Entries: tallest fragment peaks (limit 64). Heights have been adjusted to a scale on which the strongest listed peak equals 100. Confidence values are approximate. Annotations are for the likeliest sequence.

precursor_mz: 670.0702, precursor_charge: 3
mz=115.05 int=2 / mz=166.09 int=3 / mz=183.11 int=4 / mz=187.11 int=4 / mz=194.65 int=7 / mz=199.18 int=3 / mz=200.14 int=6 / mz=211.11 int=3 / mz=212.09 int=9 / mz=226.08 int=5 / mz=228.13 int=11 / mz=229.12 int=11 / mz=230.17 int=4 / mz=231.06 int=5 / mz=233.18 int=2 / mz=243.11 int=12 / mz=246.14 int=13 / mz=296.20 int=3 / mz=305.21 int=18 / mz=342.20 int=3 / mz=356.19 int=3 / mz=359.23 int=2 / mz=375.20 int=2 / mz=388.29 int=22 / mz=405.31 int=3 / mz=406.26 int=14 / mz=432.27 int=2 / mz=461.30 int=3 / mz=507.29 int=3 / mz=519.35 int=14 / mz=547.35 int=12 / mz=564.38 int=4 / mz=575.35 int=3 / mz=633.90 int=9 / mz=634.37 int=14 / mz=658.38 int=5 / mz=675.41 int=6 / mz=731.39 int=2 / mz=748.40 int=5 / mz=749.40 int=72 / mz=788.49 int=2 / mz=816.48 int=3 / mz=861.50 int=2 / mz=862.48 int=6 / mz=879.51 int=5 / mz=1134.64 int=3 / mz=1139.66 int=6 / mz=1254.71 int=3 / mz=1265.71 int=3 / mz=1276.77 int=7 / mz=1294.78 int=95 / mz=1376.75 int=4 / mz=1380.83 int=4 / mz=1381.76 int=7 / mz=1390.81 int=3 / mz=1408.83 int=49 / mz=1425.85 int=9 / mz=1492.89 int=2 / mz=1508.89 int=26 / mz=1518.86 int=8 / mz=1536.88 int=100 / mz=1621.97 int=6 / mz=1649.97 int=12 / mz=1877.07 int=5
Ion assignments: 1536.88 b(8), 1294.78 b(6), 749.40 b(4), 1408.83 b(7), 1508.89 a(8), 305.21 tag ion, 519.35 b(2), 406.26 b(1), 634.37 b(3), 246.14 y(2), 1649.97 b(9), 547.35 int. K[+304.2071]N, 243.11 int. NQ, 229.12 y(2)-NH3, 228.13 y(2)-H2O, 1518.86 b(8)-H2O, 1276.77 b(6)-H2O, 1621.97 a(9), 862.48 b(5), 675.41 int. K[+304.2071]NQ, 231.06 int. DD, 1380.83 a(7), 816.48 b(9)-H2O^2+, 356.19 int. NQI, 1390.81 b(7)-H2O, 342.20 y(3)-NH3, 731.39 b(4)-H2O, 359.23 y(3), 788.49 int. LK[+304.2071]NQ
Putative IDs:
1. [+304.2071]-TIDDLK[+304.2071]NQILNL	0.99
Theoretical neutral mass: 2007.1861 Da; Intensity explained: 77%; Bond coverage: 10 of 11; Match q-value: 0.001; Organism: Homo sapiens; Observed mass: 2007.189 Da; Specificity: one end was not made by the enzyme; Residues the ladder does not order: N11-L12

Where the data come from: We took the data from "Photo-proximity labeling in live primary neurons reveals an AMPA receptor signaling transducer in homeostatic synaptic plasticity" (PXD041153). The biological material was derived from Rattus norvegicus. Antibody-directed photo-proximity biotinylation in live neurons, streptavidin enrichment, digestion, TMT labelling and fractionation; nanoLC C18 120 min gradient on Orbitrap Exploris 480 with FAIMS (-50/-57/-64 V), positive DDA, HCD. The digest was prepared with trypsin. Instrument: Orbitrap Exploris 480. Note that fragments of known charge are reported as if singly charged.